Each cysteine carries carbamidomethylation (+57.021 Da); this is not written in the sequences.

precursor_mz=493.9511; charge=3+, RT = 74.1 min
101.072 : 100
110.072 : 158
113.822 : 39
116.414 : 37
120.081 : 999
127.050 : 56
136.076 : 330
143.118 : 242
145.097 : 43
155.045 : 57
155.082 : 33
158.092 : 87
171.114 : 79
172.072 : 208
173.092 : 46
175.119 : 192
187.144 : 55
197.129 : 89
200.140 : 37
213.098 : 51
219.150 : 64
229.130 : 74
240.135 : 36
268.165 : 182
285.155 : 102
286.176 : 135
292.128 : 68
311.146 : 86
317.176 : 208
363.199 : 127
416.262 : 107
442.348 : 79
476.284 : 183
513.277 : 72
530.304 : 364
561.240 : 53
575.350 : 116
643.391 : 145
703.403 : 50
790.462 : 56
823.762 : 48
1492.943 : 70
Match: ITALYQFLNGIAR [0.99]
Molecular formula: C69H110N18O18
Share of listed intensity explained: 71%
Backbone bonds with an ion: 6 of 12
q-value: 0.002
Protein: Methyl-accepting chemotaxis protein (HMPREF9195_01424, A0AA87NLM5)
Order not fixed by the main ion series: I1-A3, L4-Q6, G10-A12
Interpreted peaks:
- 175.119: y1+
- 416.262: y4+
- 530.304: y5+
- 643.391: y6+
- 790.462: y7+
- 286.176: b3+
- 158.092: y1-NH3+
- 229.130: y2-NH3+
- 513.277: y5-NH3+
- 197.129: b2-H2O+
- 268.165: b3-H2O+
- 187.144: a2+
- 143.118: internal GI-CO
- 145.097: internal TA-CO
- 155.082: internal TA-H2O
- 171.114: internal GI
- 172.072: internal NG
- 173.092: internal TA
- 285.155: internal LNG
- 292.128: internal YQ
- 101.072: immonium Q
- 120.081: immonium F
- 136.076: immonium Y

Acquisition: Sample details: material: cell pellet. Protein digestion was performed with trypsin. Acquired on Q Exactive.